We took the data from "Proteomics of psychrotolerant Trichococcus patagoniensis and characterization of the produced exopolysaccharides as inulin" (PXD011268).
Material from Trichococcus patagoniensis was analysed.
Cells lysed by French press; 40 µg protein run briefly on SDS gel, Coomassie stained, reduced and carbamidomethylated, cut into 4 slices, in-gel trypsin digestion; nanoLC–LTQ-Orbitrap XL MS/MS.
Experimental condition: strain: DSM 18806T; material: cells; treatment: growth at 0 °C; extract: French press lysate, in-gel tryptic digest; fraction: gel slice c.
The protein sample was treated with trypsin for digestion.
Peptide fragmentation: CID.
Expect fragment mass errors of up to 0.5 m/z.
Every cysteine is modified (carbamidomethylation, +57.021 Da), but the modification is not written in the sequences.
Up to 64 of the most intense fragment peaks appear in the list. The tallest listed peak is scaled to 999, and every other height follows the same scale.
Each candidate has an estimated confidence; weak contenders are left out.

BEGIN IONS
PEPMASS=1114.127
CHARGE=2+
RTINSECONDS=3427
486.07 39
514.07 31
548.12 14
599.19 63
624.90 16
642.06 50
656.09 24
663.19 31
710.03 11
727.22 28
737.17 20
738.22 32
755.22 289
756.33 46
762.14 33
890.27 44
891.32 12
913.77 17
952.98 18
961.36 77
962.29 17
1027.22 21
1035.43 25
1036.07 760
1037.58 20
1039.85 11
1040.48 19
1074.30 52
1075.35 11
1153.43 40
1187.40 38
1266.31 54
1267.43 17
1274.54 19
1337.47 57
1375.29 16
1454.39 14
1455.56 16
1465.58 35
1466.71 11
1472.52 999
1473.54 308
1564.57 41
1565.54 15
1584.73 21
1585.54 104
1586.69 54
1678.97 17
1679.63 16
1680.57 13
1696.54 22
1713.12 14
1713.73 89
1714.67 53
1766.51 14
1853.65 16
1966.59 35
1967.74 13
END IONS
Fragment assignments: 1472.52 = y15, 1036.07 = y20++, 1473.54 = y15 13C, 755.22 = b7, 1585.54 = y16, 1713.73 = y17, 961.36 = y10, 1337.47 = b13, 1586.69 = y16 13C, 1714.67 = y17 13C, 1074.30 = y11, 642.06 = b6, 756.33 = b7 13C, 890.27 = y9, 1564.57 = b15, 1153.43 = b11, 486.07 = a5, 1187.40 = y12, 1465.58 = b14, 762.14 = y8, 738.22 = b7-NH3, 663.19 = y7, 514.07 = b5, 727.22 = a7, 737.17 = b7-H2O, 962.29 = y10 13C, 1565.54 = b15 13C, 891.32 = y9 13C, 1466.71 = b14 13C, 1075.35 = y11 13C
Peptide: GVPFIQIPTSLLAQVDSSIGGK - 0.99
Formula: C101H167N25O31 | Cleavages seen: 10 of 21 | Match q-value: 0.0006 | Species: Trichococcus patagoniensis | Order not fixed by the main ion series: G1-V2, P3-I5, P8-S10, D16-K22